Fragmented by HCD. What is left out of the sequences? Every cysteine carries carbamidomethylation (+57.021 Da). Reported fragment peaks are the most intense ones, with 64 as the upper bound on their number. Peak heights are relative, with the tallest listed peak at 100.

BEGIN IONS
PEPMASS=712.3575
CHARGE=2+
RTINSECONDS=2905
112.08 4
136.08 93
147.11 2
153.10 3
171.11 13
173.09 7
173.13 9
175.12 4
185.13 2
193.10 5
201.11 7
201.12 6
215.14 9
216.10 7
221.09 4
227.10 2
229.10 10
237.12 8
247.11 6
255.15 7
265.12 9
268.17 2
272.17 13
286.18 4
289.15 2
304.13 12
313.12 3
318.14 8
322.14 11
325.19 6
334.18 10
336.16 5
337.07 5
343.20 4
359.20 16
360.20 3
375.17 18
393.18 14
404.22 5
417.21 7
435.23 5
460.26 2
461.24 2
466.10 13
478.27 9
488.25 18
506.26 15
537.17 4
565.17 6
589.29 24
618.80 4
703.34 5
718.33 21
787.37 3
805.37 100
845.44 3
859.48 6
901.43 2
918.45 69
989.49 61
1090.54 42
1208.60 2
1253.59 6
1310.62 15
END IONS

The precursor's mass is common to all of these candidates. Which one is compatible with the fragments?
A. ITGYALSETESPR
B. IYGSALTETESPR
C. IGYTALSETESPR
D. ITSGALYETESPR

C fits best. Matched fragment ions of the b and y series: 13 for A, 9 for B, 16 for C and 8 for D.

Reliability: 99%
Ions assigned: 805.37 [y7], 136.08 [imm(Y)], 918.45 [y8], 989.49 [y9], 1090.54 [y10], 589.29 [y5], 718.33 [y6], 488.25 [y4], 359.20 [y3], 1310.62 [y12], 506.26 [b5], 393.18 [internal GYTA], 272.17 [y2], 171.11 [b2], 304.13 [internal GYT-H2O], 322.14 [internal GYT], 334.18 [b3], 265.12 [internal YT], 173.13 [internal LS-CO], 478.27 [a5], 237.12 [internal YT-CO], 318.14 [internal YTA-H2O], 255.15 [y2-NH3], 173.09 [internal TA], 417.21 [b4-H2O], 201.12 [internal LS], 247.11 [internal YT-H2O], 1253.59 [y11], 336.16 [internal YTA], 193.10 [internal GY-CO], 435.23 [b4], 221.09 [internal GY], 618.80 [y11-NH3^2], 175.12 [y1], 286.18 [internal TAL], 153.10 [b2-H2O], 185.13 [internal AL], 268.17 [internal TAL-H2O], 901.43 [y8-NH3]